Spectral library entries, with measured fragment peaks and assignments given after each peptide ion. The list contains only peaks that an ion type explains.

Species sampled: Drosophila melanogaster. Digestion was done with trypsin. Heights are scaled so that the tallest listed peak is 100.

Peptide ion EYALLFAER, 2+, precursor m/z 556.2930
(120.0804,24.7) = F immonium; (136.0756,27.2) = Y immonium; (157.1340,7.2) = int. AL-CO; (158.0924,8.2) = y1-NH3; (175.1189,46.5) = y1
(185.1289,8.1) = int. AL; (265.1188,55.5) = a2; (275.1037,9.0) = b2-H2O; (293.1134,18.0) = b2; (346.1401,20.3) = b3-H2O
(364.1519,17.4) = b3; (375.1996,20.5) = y3; (459.2252,12.7) = b4-H2O; (522.2700,100.0) = y4; (635.3540,93.7) = y5
(748.4390,45.8) = y6; (819.4769,64.2) = y7
Match probability: 99%

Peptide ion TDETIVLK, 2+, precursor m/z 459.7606
(129.1023,74.2) = y1-H2O; (130.0863,64.5) = y1-NH3; (147.1130,100.0) = y1; (217.0822,57.7) = b2; (260.1979,55.0) = y2
(344.1821,29.4) = int. ETI; (346.1276,26.5) = b3; (359.2675,39.6) = y3; (573.3964,26.6) = y5; (702.4403,52.9) = y6
(817.4701,39.2) = y7
Match probability: 99%

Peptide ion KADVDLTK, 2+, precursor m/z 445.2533
(129.1036,100.0) = y1-H2O; (130.0877,33.0) = y1-NH3; (147.1145,47.9) = y1; (182.1310,4.9) = b2-H2O; (183.1151,10.0) = b2-NH3
(187.0736,5.2) = int. AD; (200.1418,6.5) = b2; (215.1053,9.4) = int. DV; (229.1212,4.9) = int. DL; (230.1530,12.9) = y2-H2O
(248.1639,49.3) = y2; (298.1440,9.1) = b3-NH3; (315.1711,8.2) = b3; (330.1342,22.0) = int. DVD; (361.2500,31.1) = y3
(401.1727,25.3) = int. ADVD; (414.2414,7.2) = b4; (436.7468,31.1) = precursor-NH3 2+; (443.2205,8.4) = int. DVDL; (476.2786,16.3) = y4
(511.2602,5.7) = b5-H2O; (512.2439,22.6) = b5-NH3; (529.2703,23.8) = b5; (575.3489,25.5) = y5; (614.3600,6.8) = a6
(625.3287,5.3) = b6-NH3; (642.3550,12.9) = b6; (690.3771,43.7) = y6; (743.4051,12.0) = b7; (761.4149,96.9) = y7
Match probability: 99%

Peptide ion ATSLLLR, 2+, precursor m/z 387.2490
(145.0977,41.7) = a2; (155.0821,14.7) = b2-H2O; (158.0932,12.7) = y1-NH3; (173.0929,17.1) = b2; (175.1196,62.6) = y1
(242.1149,8.2) = b3-H2O; (271.1774,25.7) = y2-NH3; (288.2043,24.2) = y2; (314.2093,14.9) = int. SLL; (384.2624,9.7) = y3-NH3
(401.2888,62.9) = y3; (514.3732,37.5) = y4; (601.4055,100.0) = y5; (702.4533,13.0) = y6
Match probability: 99%